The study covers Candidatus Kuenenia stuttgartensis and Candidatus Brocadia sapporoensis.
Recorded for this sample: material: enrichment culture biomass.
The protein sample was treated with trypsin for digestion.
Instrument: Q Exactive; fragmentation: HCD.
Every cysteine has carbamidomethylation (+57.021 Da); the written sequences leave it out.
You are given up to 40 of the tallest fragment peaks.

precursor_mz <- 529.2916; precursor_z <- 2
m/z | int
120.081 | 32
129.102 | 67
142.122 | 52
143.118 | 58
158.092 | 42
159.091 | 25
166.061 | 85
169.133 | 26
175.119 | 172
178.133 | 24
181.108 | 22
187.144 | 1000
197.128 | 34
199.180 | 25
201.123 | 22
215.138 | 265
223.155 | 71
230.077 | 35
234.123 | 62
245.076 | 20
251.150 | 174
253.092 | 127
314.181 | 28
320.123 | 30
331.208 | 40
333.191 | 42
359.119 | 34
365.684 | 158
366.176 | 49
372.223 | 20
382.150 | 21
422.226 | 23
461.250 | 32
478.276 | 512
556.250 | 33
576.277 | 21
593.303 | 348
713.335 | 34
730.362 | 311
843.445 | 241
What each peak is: 120.081 [Imm-F], 158.092 [y1-NH3], 175.119 [y1], 187.144 [a2], 197.128 [b2-H2O], 215.138 [b2], 223.155 [internal IH-CO], 251.150 [internal IH], 253.092 [internal HD], 314.181 [y3-NH3], 320.123 [internal DFG], 331.208 [y3], 365.684 [y6^2], 366.176 [internal IHD], 422.226 [y7^2], 461.250 [y4-NH3], 478.276 [y4], 576.277 [y5-NH3], 593.303 [y5], 713.335 [y6-NH3], 730.362 [y6], 843.445 [y7]
Proposed sequence: TIIHDFGVR
Assignment confidence: confident, 99%
Runners-up: none close
Mods: none; Precursor error: -2.8 ppm; Share of listed intensity explained: 85%; Bond coverage: 6 of 8; Peptide ends: one end was not made by the enzyme